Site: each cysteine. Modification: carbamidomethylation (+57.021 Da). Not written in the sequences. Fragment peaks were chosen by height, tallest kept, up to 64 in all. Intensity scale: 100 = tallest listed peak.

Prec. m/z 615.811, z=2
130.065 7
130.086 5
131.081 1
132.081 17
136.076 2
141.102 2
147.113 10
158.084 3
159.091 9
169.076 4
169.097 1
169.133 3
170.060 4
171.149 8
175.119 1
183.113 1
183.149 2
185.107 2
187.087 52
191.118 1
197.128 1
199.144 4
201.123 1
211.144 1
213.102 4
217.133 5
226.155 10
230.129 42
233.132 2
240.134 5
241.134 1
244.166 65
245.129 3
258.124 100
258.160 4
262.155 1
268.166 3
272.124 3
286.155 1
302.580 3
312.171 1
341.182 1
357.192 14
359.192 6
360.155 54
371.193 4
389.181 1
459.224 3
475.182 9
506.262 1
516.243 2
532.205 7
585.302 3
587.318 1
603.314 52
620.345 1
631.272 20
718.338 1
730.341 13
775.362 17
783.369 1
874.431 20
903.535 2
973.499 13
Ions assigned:
| m/z | ion |
|---|---|
| 147.113 | y1 |
| 244.166 | y2 |
| 359.192 | y3 |
| 506.262 | y4 |
| 603.314 | y5 |
| 718.338 | y6 |
| 775.362 | y7 |
| 874.431 | y8 |
| 973.499 | y9 |
| 258.124 | b2 |
| 357.192 | b3 |
| 130.086 | y1-NH3 |
| 226.155 | y2-H2O |
| 341.182 | y3-H2O |
| 585.302 | y5-H2O |
| 230.129 | a2 |
| 171.149 | internal VV-CO |
| 199.144 | internal VV |
| 217.133 | internal PF-CO |
| 245.129 | internal PF |
| 258.160 | internal WV-CO |
| 272.124 | internal VGD |
| 286.155 | internal WV |
| 360.155 | internal DPF |
| 371.193 | internal VVGD |
| 475.182 | internal DPFD |
| 159.091 | imm. W |
Sequence: AWVVGDPFDPK [confident, 99%]
Mods: none | Theoretical neutral mass: 1229.6081 Da | Measured neutral mass: 1229.607 Da | Order not shown by the fragments: A1-W2

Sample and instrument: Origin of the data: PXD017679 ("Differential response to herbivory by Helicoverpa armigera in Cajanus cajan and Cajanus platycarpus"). The biological source of the sample is Cajanus cajan. Sample conditions: material: leaf. The proteins had been digested by trypsin. Data were collected on Q Exactive HF.